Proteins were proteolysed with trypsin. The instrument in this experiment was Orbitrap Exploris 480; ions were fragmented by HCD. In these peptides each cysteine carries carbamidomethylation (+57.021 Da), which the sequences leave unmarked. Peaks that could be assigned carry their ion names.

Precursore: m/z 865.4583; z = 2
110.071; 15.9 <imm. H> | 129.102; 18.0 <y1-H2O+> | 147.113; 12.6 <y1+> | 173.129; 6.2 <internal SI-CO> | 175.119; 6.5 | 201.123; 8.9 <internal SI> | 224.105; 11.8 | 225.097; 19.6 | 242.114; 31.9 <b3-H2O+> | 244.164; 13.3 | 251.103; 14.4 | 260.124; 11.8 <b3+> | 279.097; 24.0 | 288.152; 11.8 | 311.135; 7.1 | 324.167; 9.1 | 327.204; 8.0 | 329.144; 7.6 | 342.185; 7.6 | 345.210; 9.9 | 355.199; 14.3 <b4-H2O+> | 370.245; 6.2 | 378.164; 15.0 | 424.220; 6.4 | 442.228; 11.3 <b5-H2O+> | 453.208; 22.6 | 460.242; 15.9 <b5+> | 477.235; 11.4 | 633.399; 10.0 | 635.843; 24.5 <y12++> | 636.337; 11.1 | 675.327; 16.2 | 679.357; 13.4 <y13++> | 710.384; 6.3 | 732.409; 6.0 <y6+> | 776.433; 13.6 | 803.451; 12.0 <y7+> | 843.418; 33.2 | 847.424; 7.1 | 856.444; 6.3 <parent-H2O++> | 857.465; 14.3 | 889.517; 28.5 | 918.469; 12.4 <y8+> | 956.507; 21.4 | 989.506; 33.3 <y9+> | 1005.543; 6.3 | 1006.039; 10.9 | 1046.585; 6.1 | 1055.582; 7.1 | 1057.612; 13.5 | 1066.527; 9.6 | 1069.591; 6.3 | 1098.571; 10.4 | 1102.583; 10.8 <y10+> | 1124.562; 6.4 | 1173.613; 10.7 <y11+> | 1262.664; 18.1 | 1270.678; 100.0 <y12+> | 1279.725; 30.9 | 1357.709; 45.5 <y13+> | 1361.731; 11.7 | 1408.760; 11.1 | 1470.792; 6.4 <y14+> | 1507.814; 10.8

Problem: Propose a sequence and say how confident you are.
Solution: ATSISPAIADAHTFTVK 99%